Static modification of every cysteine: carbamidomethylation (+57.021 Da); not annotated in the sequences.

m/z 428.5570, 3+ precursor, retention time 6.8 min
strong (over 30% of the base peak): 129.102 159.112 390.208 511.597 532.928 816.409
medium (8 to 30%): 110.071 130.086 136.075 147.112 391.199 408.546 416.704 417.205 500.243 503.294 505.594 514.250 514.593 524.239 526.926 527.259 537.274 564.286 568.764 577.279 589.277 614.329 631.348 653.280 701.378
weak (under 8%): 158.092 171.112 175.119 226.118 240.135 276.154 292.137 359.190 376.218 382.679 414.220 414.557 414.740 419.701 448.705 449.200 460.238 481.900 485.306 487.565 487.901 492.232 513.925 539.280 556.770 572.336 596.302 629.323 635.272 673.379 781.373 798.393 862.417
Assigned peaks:
m/z 175.12: y1 +R
m/z 390.21: y3 +SQ
m/z 503.29: y4 +L
m/z 631.35: y5 +Q
m/z 862.42: y7 +AC
m/z 500.24: y8(2+) +H
m/z 781.37: b6
m/z 391.20: b6(2+)
m/z 158.09: y1-NH3
m/z 614.33: y5-NH3
m/z 577.28: y9-NH3(2+)
m/z 382.68: b6-NH3(2+)
m/z 110.07: H immonium
Best hit: IK[Carbamyl]HACQLSQR (likely) or [Carbamyl]-IKHACQLSQR (long shot)
The fragments leave the site open.
From protein: Pyridoxal-dependent decarboxylase domain-containing protein 1 (PDXDC1, Q6P996)
Species: Homo sapiens
Precursor neutral mass: 1282.649 Da

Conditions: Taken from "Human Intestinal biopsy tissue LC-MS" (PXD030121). The material is from Homo sapiens. Sample details: material: colon biopsy tissue; clinical group: severe ulcerative colitis; treatment: none (no infliximab history). Proteolytic enzyme: trypsin. The mass spectrometer used was Orbitrap Exploris 480, with HCD as the fragmentation method.